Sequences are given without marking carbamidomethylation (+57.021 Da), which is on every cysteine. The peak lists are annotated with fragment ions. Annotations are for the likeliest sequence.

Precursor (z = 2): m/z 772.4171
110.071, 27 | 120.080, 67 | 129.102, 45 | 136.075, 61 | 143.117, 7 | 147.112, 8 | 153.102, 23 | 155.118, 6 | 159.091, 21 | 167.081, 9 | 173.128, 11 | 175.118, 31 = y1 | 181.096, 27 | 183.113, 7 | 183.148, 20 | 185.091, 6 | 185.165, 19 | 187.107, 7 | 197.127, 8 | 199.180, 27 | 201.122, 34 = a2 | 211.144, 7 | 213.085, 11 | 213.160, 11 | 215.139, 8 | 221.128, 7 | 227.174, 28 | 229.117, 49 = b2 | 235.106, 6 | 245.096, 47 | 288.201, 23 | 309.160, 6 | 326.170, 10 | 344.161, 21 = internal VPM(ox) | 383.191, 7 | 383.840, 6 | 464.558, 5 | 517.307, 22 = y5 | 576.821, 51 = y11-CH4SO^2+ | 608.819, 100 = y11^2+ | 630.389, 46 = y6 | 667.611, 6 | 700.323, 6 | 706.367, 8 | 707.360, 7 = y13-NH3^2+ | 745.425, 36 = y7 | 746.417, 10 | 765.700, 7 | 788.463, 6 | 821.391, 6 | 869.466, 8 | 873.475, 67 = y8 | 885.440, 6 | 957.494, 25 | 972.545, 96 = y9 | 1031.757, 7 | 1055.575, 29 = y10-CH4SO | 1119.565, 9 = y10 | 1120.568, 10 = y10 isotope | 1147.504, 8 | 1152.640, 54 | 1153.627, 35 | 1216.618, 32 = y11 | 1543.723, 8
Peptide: IDVPM(ox)VQDLASLAR (highly likely, 90%)
Mods: oxidation on M5; Molecular formula: C66H114N18O22S; Matched intensity: 45%; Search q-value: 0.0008; Protein's organism: Mytilus edulis; Neutral mass: 1542.820 Da; Order taken from the database: I1-D2, A10-A13

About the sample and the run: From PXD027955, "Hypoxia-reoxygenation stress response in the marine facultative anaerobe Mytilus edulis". The sample was prepared from Mytilus edulis. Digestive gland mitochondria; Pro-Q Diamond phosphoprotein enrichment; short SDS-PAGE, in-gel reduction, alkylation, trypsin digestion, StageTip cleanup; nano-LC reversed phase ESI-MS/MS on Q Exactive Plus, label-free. Digestion enzyme: trypsin.